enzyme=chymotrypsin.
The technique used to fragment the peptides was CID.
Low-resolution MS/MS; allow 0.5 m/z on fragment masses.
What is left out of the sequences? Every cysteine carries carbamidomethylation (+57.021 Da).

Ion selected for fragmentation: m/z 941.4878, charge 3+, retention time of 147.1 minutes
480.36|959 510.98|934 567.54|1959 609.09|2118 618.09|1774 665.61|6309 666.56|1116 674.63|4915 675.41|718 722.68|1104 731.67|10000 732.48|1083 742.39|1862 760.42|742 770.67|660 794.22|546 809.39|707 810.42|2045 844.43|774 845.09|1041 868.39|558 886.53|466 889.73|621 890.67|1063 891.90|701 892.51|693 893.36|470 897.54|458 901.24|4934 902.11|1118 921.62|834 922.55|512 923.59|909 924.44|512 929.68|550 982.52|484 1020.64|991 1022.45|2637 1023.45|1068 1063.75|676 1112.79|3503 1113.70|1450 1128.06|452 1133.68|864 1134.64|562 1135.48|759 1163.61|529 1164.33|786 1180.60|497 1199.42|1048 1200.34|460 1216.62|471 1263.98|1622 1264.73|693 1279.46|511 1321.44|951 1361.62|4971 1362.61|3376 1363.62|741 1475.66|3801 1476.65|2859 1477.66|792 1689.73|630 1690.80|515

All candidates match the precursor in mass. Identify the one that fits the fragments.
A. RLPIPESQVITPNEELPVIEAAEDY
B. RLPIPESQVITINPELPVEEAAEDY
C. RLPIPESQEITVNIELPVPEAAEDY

Best fit: B
Counting the matched b and y ions gives 16 for A, 23 for B and 13 for C.

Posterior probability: 0.99
Ion assignments:
| m/z | ion |
|---|---|
| 1022.45 | y_9 |
| 1135.48 | y_10 |
| 1361.62 | y_12 |
| 1475.66 | y_13 |
| 1689.73 | y_15 |
| 480.36 | b_4 |
| 921.62 | b_8 |
| 1020.64 | b_9 |
| 510.98 | b_9(2+) |
| 1133.68 | b_10 |
| 567.54 | b_10(2+) |
| 618.09 | b_11(2+) |
| 674.63 | b_12(2+) |
| 731.67 | b_13(2+) |
| 844.43 | b_15(2+) |
| 901.24 | b_16(2+) |
| 1063.75 | b_19(2+) |
| 1128.06 | b_20(2+) |
| 1163.61 | b_21(2+) |
| 1199.42 | b_22(2+) |
| 1263.98 | b_23(2+) |
| 1321.44 | b_24(2+) |
| 1216.62 | b_11-H2O |
| 665.61 | b_12-H2O(2+) |
| 722.68 | b_13-H2O(2+) |
| 922.55 | b_8 isotope |
| 1023.45 | y_9 isotope |
| 1134.64 | b_10 isotope |
| 1362.61 | y_12 isotope |
| 1476.65 | y_13 isotope |
| 1690.80 | y_15 isotope |